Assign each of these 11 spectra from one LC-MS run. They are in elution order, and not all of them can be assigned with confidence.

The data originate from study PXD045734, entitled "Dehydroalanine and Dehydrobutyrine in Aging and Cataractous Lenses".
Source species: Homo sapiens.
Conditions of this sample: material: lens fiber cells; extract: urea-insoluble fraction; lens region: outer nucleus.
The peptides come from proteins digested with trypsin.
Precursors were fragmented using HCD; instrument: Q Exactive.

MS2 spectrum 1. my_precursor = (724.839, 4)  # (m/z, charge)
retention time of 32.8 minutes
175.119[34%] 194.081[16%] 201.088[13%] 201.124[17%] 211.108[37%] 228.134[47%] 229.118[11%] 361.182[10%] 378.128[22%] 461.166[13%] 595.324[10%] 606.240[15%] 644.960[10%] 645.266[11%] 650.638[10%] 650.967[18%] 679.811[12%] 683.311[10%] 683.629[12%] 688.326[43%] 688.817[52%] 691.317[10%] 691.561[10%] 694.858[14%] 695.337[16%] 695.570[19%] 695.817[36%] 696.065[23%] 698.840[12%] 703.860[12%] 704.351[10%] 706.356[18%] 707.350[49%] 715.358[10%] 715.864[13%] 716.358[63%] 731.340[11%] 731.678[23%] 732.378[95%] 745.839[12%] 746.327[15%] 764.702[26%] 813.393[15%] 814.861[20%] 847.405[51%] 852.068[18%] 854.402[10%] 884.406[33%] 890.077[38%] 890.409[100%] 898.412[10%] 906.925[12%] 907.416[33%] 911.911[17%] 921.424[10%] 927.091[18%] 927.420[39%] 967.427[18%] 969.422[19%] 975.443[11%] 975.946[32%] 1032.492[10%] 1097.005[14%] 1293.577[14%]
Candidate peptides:
  VQDDFVEIHGKHN[Deamidated]ERQ[Deamidated]DDHGYISR (0.98)
Formula: C123H182N38O44
Share of listed intensity explained: 50%
What each peak is:
| m/z | ion |
|---|---|
| 175.119 | y1 |
| 201.124 | internal IS |
| 211.108 | b2-NH3 |
| 228.134 | b2 |
| 229.118 | internal VE |
| 378.128 | internal DDF |
| 595.324 | y5 |
| 650.967 | y16+++ |
| 679.811 | y11-H2O++ |
| 688.817 | y11++ |
| 715.358 | y6-NH3 |
| 731.678 | y18+++ |
| 732.378 | y6 |
| 746.327 | y12++ |
| 764.702 | y19+++ |
| 814.861 | y13++ |
| 847.405 | y7 |
| 852.068 | y21+++ |
| 890.409 | y22+++ |
| 898.412 | y15-H2O++ |
| 907.416 | y15++ |
| 967.427 | y16-NH3++ |
| 975.946 | y16++ |
| 1032.492 | y17++ |
| 1097.005 | y18++ |

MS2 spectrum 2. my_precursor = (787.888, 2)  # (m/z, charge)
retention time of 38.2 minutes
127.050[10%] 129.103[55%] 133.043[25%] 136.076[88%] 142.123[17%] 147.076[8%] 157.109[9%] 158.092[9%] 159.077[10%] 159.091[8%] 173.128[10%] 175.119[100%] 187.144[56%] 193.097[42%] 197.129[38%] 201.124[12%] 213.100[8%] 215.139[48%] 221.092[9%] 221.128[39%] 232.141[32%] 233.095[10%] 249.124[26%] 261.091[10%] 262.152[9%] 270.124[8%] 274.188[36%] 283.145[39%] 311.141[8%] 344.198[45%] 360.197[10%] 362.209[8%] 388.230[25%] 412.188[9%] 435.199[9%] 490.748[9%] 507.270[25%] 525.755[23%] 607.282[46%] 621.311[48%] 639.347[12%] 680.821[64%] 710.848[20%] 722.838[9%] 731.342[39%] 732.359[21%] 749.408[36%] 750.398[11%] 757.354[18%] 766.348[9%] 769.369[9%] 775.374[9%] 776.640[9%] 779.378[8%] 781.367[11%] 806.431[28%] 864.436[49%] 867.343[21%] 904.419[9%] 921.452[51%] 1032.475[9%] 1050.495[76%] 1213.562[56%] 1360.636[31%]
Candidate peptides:
  ITFYEDK[Carbamidomethyl]NFQGR (0.35)
  ITFYED[Carbamidomethyl]KNFQGR (0.25)
  ITFYE[Carbamidomethyl]DKNFQGR (0.15)
The site of the modification is ambiguous.
What each peak is under the best match:
| m/z | ion |
|---|---|
| 136.076 | immonium Y |
| 157.109 | y1-H2O |
| 158.092 | y1-NH3 |
| 175.119 | y1 |
| 187.144 | a2 |
| 197.129 | b2-H2O |
| 215.139 | b2 |
| 221.128 | internal TF-CO |
| 232.141 | y2 |
| 249.124 | internal TF |
| 283.145 | internal FY-CO |
| 311.141 | internal FY |
| 344.198 | b3-H2O |
| 360.197 | y3 |
| 362.209 | b3 |
| 412.188 | internal TFY |
| 507.270 | y4 |
| 525.755 | y8++ |
| 607.282 | y9++ |
| 621.311 | y5 |
| 680.821 | y10++ |
| 722.838 | y11-NH3++ |
| 731.342 | y11++ |
| 779.378 | parent-NH3++ |
| 806.431 | y6 |
| 904.419 | y7-NH3 |
| 921.452 | y7 |
| 1032.475 | y8-H2O |
| 1050.495 | y8 |
| 1213.562 | y9 |
| 1360.636 | y10 |

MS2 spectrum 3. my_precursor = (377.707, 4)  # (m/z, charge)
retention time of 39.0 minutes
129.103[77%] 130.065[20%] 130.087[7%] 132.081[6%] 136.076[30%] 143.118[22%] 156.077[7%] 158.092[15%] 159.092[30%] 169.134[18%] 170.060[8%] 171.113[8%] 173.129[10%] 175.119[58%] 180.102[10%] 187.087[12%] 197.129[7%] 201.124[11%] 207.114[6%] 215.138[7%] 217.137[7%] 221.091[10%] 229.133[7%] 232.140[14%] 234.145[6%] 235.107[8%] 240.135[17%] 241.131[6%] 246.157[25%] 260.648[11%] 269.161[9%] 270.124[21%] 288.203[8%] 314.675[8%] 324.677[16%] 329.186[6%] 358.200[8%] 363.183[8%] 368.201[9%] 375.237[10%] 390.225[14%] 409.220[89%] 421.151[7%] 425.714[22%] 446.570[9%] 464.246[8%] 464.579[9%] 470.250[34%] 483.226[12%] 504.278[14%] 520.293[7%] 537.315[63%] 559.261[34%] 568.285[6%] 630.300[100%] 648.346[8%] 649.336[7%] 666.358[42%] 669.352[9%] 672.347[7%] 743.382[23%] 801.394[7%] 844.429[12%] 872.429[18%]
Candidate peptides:
  VATRWDIQ[Deamidated]KYAR (0.99)
Formula: C68H106N20O19
Share of listed intensity explained: 47%
What each peak is:
| m/z | ion |
|---|---|
| 136.076 | immonium Y |
| 143.118 | a2 |
| 158.092 | y1-NH3 |
| 159.092 | immonium W |
| 171.113 | b2 |
| 175.119 | y1 |
| 207.114 | internal YA-CO |
| 229.133 | y2-NH3 |
| 235.107 | internal YA |
| 246.157 | y2 |
| 260.648 | y4-NH3++ |
| 269.161 | y4++ |
| 390.225 | y6++ |
| 409.220 | y3 |
| 446.570 | y10+++ |
| 470.250 | y11+++ |
| 520.293 | y4-NH3 |
| 537.315 | y4 |
| 559.261 | internal TRWD |
| 649.336 | y5-NH3 |
| 666.358 | y5 |
| 669.352 | y10++ |

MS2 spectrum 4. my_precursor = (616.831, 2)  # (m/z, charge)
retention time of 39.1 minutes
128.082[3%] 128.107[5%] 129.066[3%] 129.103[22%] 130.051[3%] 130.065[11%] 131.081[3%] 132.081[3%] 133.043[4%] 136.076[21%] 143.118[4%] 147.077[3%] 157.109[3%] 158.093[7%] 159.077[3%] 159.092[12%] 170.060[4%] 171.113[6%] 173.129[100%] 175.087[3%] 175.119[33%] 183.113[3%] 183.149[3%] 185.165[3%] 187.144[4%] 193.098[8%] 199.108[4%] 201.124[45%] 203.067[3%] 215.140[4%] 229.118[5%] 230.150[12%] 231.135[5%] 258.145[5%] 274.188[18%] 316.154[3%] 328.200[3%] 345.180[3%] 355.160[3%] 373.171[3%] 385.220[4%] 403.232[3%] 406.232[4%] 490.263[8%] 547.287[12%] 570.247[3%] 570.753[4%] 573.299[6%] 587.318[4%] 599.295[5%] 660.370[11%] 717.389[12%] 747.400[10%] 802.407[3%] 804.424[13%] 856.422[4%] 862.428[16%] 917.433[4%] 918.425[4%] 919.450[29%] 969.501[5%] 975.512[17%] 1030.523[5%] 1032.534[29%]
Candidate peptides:
  TVLDSGISE[Carbamidomethyl]VR (0.25)
  TVLD[Carbamidomethyl]SGISEVR (0.10)
The site of the modification is ambiguous.
What each peak is under the best match:
| m/z | ion |
|---|---|
| 143.118 | internal GI-CO |
| 157.109 | y1-H2O |
| 158.093 | y1-NH3 |
| 171.113 | internal GI |
| 173.129 | a2 |
| 175.119 | y1 |
| 183.113 | b2-H2O |
| 201.124 | b2 |
| 203.067 | internal DS |
| 229.118 | internal LD |
| 258.145 | internal SGI |
| 274.188 | y2 |
| 316.154 | internal LDS |
| 345.180 | internal SGIS |
| 355.160 | internal SE[Carbamidomethyl]V-H2O |
| 373.171 | internal SE[Carbamidomethyl]V |
| 547.287 | y4 |
| 660.370 | y5 |
| 717.389 | y6 |
| 804.424 | y7 |
| 919.450 | y8 |
| 1032.534 | y9 |

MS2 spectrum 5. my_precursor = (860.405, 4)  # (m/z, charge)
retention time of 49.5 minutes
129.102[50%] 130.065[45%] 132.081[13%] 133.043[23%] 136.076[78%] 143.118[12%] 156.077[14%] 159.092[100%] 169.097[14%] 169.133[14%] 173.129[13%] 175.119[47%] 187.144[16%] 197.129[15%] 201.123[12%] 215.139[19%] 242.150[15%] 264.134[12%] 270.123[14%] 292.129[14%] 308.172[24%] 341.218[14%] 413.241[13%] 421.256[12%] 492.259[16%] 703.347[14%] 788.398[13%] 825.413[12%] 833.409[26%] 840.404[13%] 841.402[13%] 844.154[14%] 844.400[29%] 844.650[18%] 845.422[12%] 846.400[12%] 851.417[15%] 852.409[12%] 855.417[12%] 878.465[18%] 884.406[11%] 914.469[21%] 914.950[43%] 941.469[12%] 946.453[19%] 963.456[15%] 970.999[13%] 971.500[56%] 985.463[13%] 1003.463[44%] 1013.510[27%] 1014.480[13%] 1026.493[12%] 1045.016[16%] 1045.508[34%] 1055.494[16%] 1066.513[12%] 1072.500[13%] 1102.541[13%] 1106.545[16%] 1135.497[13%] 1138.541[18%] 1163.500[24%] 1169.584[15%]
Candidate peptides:
  C[Carbamidomethyl]NSIRVESGC[Carbamidomethyl]WM[Oxidation]LYERPN[Deamidated]YQGQQYLLR isolated at M+1 (0.35)
  C[Carbamidomethyl]NSIRVESGC[Carbamidomethyl]WM[Oxidation]LYERPNYQGQ[Deamidated]QYLLR isolated at M+1 (0.20)
What each peak is under the best match:
| m/z | ion |
|---|---|
| 133.043 | a1 |
| 136.076 | immonium Y |
| 159.092 | immonium W |
| 175.119 | y1 |
| 841.402 | b7-H2O |
| 844.154 | parent-CH4SO++++ |
| 844.400 | parent-CH4SO++++ iso1 |
| 844.650 | parent-CH4SO++++ iso2 |
| 914.950 | y14++ |
| 946.453 | b8 |
| 971.500 | y15++ |
| 985.463 | b9-H2O |
| 1003.463 | b9 |
| 1045.016 | y16++ |
| 1135.497 | b18++ |
| 1163.500 | b10 |

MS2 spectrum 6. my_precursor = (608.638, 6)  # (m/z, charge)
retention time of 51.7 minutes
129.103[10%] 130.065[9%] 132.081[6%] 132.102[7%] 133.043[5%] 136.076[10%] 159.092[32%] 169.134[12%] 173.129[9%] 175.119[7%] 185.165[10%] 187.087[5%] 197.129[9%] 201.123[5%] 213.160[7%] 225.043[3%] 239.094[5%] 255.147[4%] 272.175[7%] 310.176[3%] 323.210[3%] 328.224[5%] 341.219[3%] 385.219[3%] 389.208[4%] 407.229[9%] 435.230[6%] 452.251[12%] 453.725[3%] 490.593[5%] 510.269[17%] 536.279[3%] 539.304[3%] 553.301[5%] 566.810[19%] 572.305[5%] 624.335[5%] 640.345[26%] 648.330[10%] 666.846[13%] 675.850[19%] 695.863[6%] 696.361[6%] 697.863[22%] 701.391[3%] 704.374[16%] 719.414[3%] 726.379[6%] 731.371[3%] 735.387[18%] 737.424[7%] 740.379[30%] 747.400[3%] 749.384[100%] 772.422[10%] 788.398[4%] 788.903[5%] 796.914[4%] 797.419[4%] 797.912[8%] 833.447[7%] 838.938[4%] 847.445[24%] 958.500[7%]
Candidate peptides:
  SLKVESGAWIGYEHTSFC[Carbamidomethyl]GQQFILERGEYPR isolated at M+2 (0.90)
Formula: C164H242N44O49S
Share of listed intensity explained: 33%
What each peak is:
| m/z | ion |
|---|---|
| 133.043 | immonium C(cam) |
| 136.076 | immonium Y |
| 159.092 | immonium W |
| 173.129 | a2 |
| 175.119 | y1 |
| 201.123 | b2 |
| 255.147 | y2-NH3 |
| 272.175 | y2 |
| 389.208 | y6++ |
| 453.725 | y7++ |
| 510.269 | y8++ |
| 566.810 | y9++ |
| 640.345 | y10++ |
| 695.863 | y11-NH3++ |
| 696.361 | y11-NH3++ iso1 |
| 701.391 | b7 |
| 704.374 | y11++ |
| 772.422 | b8 |
| 788.398 | y13-NH3++ |
| 788.903 | y13-NH3++ iso1 |
| 796.914 | y13++ |
| 797.419 | y13++ iso1 |
| 958.500 | b9 |

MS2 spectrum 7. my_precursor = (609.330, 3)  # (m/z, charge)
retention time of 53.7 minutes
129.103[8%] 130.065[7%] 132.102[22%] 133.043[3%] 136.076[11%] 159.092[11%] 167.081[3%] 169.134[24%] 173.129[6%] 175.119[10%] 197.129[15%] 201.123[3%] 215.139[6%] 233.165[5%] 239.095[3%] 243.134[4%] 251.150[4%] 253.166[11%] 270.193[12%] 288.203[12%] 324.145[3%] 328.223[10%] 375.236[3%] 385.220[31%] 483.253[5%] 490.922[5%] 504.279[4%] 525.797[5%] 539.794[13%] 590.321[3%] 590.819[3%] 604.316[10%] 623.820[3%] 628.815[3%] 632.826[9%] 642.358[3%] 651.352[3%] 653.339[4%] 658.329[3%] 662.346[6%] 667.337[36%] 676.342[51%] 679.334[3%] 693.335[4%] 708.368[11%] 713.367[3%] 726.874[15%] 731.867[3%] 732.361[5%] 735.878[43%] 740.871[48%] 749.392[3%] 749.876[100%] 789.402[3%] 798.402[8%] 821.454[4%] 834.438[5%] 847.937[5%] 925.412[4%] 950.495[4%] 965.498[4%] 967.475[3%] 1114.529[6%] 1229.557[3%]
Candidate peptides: no peptide assigned

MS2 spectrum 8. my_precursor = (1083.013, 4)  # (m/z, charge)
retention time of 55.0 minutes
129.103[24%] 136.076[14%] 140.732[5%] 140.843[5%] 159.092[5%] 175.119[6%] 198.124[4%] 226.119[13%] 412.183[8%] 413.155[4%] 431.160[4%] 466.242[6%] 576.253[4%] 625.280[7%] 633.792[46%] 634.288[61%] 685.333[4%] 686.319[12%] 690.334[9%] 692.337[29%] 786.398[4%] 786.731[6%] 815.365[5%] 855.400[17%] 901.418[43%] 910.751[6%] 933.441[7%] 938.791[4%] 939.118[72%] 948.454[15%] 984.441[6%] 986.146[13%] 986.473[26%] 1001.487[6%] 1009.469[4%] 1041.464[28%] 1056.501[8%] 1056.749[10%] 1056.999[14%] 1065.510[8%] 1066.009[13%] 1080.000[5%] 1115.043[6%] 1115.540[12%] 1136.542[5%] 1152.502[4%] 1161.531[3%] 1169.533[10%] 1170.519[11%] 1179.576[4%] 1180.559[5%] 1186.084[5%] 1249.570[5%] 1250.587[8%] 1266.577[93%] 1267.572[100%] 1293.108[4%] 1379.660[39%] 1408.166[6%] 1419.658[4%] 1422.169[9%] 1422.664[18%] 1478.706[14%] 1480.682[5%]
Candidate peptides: unidentified

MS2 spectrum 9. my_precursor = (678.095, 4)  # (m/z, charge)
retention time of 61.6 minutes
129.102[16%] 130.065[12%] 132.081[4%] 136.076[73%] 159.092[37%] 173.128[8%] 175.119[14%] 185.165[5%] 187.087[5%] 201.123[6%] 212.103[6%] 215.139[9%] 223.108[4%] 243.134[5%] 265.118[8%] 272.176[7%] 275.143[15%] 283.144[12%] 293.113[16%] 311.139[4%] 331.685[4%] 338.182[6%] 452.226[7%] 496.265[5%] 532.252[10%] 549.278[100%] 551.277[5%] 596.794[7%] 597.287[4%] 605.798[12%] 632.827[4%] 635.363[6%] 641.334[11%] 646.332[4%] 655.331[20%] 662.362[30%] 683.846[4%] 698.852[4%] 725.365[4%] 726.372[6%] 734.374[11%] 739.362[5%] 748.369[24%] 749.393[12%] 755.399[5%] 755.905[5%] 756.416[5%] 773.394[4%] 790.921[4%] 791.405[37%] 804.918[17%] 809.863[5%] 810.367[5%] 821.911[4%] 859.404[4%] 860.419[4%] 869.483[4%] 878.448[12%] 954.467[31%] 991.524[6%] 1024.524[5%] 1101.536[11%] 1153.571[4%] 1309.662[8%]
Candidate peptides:
  EIHSC[Carbamidomethyl]K[Carbamidomethyl]VLEGVWIFYELPNYR (0.35)
  EIH[Carbamidomethyl]SC[Carbamidomethyl]KVLEGVWIFYELPNYR (0.25)
  [Carbamidomethyl]-EIHSC[Carbamidomethyl]KVLEGVWIFYELPNYR (0.10)
The site of the modification is ambiguous.
What each peak is under the best match:
| m/z | ion |
|---|---|
| 136.076 | immonium Y |
| 159.092 | immonium W |
| 175.119 | y1 |
| 212.103 | internal PN |
| 215.139 | a2 |
| 243.134 | b2 |
| 265.118 | internal YE-CO |
| 275.143 | y4++ |
| 283.144 | internal FY-CO |
| 293.113 | internal YE |
| 311.139 | internal FY |
| 331.685 | y5++ |
| 338.182 | y2 |
| 452.226 | y3 |
| 532.252 | y4-NH3 |
| 549.278 | y4 |
| 551.277 | y8++ |
| 596.794 | b10-H2O++ |
| 597.287 | b10-NH3++ |
| 605.798 | b10++ |
| 646.332 | b11-H2O++ |
| 655.331 | b11++ |
| 662.362 | y5 |
| 739.362 | b12-H2O++ |
| 748.369 | b12++ |
| 773.394 | y6-H2O |
| 791.405 | y6 |
| 804.918 | b13++ |
| 878.448 | b14++ |
| 954.467 | y7 |
| 1024.524 | b8 |
| 1101.536 | y8 |
| 1153.571 | b9 |
| 1309.662 | b11 |

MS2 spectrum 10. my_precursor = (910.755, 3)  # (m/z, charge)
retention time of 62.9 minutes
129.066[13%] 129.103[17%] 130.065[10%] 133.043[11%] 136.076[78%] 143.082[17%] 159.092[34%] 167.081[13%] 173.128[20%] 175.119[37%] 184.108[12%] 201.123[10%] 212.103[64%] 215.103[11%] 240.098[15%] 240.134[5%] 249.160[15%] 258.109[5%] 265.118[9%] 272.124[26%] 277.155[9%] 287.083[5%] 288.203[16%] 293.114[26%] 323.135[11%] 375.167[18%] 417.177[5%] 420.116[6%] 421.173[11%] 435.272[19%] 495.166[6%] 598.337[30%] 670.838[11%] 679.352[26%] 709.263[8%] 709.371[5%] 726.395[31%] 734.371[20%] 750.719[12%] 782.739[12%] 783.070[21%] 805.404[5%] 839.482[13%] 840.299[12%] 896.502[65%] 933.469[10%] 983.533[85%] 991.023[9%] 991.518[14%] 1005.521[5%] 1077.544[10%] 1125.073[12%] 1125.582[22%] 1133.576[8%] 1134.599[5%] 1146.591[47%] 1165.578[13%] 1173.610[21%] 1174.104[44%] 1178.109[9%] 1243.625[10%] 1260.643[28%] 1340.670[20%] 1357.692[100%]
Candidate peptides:
  VDSGC[Carbamidomethyl]W[Trp->Kynurenin]MLYEQPNYSGLQYFLR (0.85)
Formula: C123H176N30O37S2
Share of listed intensity explained: 70%
What each peak is:
| m/z | ion |
|---|---|
| 133.043 | immonium C(cam) |
| 136.076 | immonium Y |
| 159.092 | immonium W |
| 175.119 | y1 |
| 184.108 | internal PN-CO |
| 212.103 | internal PN |
| 215.103 | b2 |
| 240.098 | internal EQ-H2O |
| 249.160 | internal LY-CO |
| 258.109 | internal EQ |
| 265.118 | internal YE-CO |
| 277.155 | internal LY |
| 288.203 | y2 |
| 293.114 | internal YE |
| 375.167 | internal PNY |
| 420.116 | internal DSGC[Carbamidomethyl] |
| 421.173 | internal YEQ |
| 435.272 | y3 |
| 495.166 | internal SGC[Carbamidomethyl]W[Trp->Kynurenin] |
| 598.337 | y4 |
| 670.838 | y11-NH3++ |
| 679.352 | y11++ |
| 709.263 | b6 |
| 709.371 | y5-NH3 |
| 726.395 | y5 |
| 734.371 | y12-H2O++ |
| 839.482 | y6 |
| 840.299 | b7 |
| 896.502 | y7 |
| 983.533 | y8 |
| 1146.591 | y9 |
| 1243.625 | y10-NH3 |
| 1260.643 | y10 |
| 1340.670 | y11-NH3 |
| 1357.692 | y11 |

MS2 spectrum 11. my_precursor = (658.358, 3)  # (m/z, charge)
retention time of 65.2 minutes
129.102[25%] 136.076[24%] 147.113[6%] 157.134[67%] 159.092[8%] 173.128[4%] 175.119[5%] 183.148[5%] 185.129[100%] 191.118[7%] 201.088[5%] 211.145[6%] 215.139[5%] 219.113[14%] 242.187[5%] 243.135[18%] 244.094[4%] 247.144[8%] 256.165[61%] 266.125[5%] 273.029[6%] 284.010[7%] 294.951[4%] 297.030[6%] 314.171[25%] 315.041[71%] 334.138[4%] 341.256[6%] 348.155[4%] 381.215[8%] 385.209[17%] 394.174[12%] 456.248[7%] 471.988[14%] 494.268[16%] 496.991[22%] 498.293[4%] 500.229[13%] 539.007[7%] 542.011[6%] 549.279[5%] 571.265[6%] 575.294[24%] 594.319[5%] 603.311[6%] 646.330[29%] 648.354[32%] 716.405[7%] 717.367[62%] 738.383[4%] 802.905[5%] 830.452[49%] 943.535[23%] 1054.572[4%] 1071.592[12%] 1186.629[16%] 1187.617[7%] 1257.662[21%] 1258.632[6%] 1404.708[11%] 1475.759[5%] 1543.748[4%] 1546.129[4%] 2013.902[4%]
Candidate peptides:
  IAALQ[Deamidated]AFADQLIAAGHYAK (0.99)
Formula: C91H141N23O26
Share of listed intensity explained: 67%
What each peak is:
| m/z | ion |
|---|---|
| 129.102 | y1-H2O |
| 136.076 | immonium Y |
| 147.113 | y1 |
| 157.134 | a2 |
| 185.129 | b2 |
| 191.118 | internal AF-CO |
| 201.088 | internal Q[Deamidated]A |
| 215.139 | internal LQ[Deamidated]-CO |
| 219.113 | internal AF |
| 243.135 | internal LQ[Deamidated] |
| 244.094 | internal DQ |
| 256.165 | b3 |
| 266.125 | internal AGH |
| 314.171 | internal ALQ[Deamidated] |
| 334.138 | internal FAD |
| 348.155 | internal Q[Deamidated]AF |
| 381.215 | y3 |
| 385.209 | internal AALQ[Deamidated] |
| 498.293 | b5 |
| 575.294 | y5 |
| 646.330 | y6 |
| 716.405 | b7 |
| 717.367 | y7 |
| 738.383 | y14++ |
| 802.905 | y15++ |
| 830.452 | y8 |
| 943.535 | y9 |
| 1054.572 | y10-NH3 |
| 1071.592 | y10 |
| 1186.629 | y11 |
| 1257.662 | y12 |
| 1475.759 | y14 |